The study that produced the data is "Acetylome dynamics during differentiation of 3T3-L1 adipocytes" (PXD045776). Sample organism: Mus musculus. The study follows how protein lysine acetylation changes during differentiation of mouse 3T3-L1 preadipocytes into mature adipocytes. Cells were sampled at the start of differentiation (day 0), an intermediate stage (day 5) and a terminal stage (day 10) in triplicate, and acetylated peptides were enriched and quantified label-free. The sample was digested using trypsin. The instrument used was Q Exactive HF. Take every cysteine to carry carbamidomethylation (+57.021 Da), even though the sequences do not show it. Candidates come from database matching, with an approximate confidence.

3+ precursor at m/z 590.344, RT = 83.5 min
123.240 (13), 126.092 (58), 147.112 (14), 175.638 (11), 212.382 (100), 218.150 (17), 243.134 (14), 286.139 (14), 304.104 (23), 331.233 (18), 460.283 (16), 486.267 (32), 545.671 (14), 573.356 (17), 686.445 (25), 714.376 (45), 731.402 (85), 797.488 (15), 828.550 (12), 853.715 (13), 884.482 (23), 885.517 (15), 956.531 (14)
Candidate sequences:
1) RLTDLDK[+42.0106]AQLLEIAK (confidence 0.99)
Mods: acetylation on K7 | Chemical formula: C78H137N21O25 | Explained intensity: 41% | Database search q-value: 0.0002 | Source protein: Protein SON (Son, Q9QX47) | Protein positions: 2067-2081 | Taxon: Mus musculus | Residues whose order the peaks leave open: R1-D4, L5-D6, A8-Q9, L11-E12
Ion assignments: imm. K(ac)-NH3 126.09; y1 147.11; y2 218.15; y3 331.23; b4 486.27; y5 573.36; y6 686.45; b6 714.38; b7 884.48